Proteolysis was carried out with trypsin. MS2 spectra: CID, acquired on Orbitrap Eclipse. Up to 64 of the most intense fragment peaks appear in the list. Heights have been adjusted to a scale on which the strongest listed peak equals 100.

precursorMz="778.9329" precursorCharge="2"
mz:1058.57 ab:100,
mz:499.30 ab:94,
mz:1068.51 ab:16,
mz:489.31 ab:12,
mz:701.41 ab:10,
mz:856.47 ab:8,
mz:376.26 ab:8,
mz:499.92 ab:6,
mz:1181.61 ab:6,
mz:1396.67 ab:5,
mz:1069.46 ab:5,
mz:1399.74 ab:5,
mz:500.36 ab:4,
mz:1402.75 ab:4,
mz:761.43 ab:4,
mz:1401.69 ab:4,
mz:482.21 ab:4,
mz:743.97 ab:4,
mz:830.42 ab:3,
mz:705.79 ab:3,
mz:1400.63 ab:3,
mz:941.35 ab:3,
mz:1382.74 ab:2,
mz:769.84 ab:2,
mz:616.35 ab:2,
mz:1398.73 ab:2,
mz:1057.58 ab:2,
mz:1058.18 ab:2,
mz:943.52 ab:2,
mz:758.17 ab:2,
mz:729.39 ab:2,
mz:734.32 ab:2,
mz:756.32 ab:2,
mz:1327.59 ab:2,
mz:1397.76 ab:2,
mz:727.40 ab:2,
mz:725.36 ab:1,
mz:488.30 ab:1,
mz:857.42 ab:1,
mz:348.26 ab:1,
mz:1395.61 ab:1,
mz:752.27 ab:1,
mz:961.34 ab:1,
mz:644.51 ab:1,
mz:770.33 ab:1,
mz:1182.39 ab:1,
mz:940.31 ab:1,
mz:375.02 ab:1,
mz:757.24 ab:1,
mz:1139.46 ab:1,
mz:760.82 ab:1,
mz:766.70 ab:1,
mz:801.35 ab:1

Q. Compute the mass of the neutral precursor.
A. With 1.00728 as the proton mass, (m/z − 1.00728) × 2 = 1555.851 Da.

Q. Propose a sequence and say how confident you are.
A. [TMTpro]-ALPDELDPQVR 0.99

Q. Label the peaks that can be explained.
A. 348.26 is a1, 376.26 is b1, 499.30 is y4, 701.41 is b4, 727.40 is y6, 830.42 is b5, 856.47 is y7, 943.52 is b6, 1058.57 is b7, 1068.51 is y9, 1181.61 is y10, 1382.74 is b10